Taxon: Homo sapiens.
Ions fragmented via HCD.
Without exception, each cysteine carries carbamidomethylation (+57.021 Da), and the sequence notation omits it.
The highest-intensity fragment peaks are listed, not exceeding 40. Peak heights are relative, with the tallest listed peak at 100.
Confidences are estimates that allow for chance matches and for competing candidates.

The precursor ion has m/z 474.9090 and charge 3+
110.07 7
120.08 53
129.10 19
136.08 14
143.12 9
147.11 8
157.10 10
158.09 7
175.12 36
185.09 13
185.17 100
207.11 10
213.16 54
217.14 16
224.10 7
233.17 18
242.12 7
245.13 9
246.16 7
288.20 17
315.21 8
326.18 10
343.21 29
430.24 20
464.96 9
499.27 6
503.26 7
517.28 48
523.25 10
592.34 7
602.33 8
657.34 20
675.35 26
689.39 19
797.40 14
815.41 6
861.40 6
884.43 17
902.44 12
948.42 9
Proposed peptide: IVFPSGM(ox)GTSSPAR
Match confidence: very high
Calculated mass: 1421.6973 Da; Mass error: +5.5 ppm; Share of listed intensity explained: 75%; Cleavages seen: 7 of 13; From protein: Programmed cell death protein 1 (PDCD1, Q15116); Location: 251-264; Taxon: Homo sapiens
Peak identities:
110.07 7 ?
120.08 53 Imm-F
129.10 19 ?
136.08 14 ?
143.12 9 ?
147.11 8 ?
157.10 10 internal PS-CO
158.09 7 y1-NH3
175.12 36 y1
185.09 13 internal PS
185.17 100 a2
207.11 10 y4-NH3++
213.16 54 b2
217.14 16 internal FP-CO
224.10 7 internal PSG-H2O
233.17 18 ?
242.12 7 internal PSG
245.13 9 internal FP
246.16 7 y2
288.20 17 ?
315.21 8 ?
326.18 10 y3-NH3
343.21 29 y3
430.24 20 y4
464.96 9 ?
499.27 6 y5-H2O
503.26 7 ?
517.28 48 y5
523.25 10 y11-H2O++
592.34 7 ?
602.33 8 ?
657.34 20 y7-H2O
675.35 26 y7
689.39 19 ?
797.40 14 ?
815.41 6 y9-CH4SO
861.40 6 y9-H2O
884.43 17 ?
902.44 12 y10-CH4SO
948.42 9 y10-H2O